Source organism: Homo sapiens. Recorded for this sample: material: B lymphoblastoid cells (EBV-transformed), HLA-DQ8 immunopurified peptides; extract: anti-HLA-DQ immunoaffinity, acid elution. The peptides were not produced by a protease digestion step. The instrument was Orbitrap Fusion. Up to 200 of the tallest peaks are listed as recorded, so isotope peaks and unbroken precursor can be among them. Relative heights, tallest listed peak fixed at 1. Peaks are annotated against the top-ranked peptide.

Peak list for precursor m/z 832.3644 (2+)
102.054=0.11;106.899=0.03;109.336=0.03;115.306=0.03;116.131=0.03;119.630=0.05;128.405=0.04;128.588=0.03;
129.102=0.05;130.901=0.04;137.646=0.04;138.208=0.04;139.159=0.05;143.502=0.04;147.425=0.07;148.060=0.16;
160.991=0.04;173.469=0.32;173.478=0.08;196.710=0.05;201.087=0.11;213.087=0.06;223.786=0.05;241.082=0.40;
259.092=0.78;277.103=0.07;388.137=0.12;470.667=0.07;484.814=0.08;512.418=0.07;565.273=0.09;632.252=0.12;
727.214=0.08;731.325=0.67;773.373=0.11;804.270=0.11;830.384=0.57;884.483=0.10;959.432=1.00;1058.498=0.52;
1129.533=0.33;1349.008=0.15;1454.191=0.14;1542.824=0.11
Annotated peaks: y1 at 148.060; y2 at 277.103; b6 at 632.252; b7 at 731.325; b8 at 830.384; b9 at 959.432; b10 at 1058.498; b11 at 1129.533; b11^2 at 565.273; y2-18 at 259.092; y3-18 at 388.137; int(AE) at 201.087; imm. E at 102.054
Candidate sequences:
* DGSEDKVVEVAEEEE: 99%
Mods: none | Monoisotopic mass: 1662.7108 Da | Mass error: +2.1 ppm | Explained intensity: 64% | Bonds covered: 8 of 14 | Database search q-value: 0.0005 | Observed mass: 1662.714 Da